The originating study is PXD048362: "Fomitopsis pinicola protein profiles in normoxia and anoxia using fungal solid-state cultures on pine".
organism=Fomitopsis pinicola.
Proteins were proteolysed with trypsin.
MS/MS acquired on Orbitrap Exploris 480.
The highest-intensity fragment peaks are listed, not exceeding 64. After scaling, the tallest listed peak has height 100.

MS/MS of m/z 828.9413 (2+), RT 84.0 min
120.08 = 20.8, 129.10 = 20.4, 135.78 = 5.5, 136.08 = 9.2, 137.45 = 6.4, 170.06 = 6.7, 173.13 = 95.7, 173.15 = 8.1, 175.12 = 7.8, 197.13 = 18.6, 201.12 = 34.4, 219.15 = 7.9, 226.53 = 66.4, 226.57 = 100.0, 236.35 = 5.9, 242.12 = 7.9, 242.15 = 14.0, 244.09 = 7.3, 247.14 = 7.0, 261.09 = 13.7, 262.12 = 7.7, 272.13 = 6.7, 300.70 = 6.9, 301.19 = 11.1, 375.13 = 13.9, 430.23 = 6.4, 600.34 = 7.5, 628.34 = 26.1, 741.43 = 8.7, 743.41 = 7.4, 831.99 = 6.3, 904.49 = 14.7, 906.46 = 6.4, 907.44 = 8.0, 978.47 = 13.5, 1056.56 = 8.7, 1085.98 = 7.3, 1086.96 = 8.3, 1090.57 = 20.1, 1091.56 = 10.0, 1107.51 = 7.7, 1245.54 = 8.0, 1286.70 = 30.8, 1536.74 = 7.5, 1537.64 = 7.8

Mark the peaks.
ion	m/z
imm(Y)	136.08
y1	175.12
b3	242.15
y6	628.34
y7	741.43
y8	904.49
y9	1090.57
y11	1286.70

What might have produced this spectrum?
AAVEPVWYLPGVAER 0.99

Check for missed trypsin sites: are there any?
Count: 0.

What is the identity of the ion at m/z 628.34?
m/z 628.34 is due to y6, that is, the last 6 residues (PGVAER), charge 1+.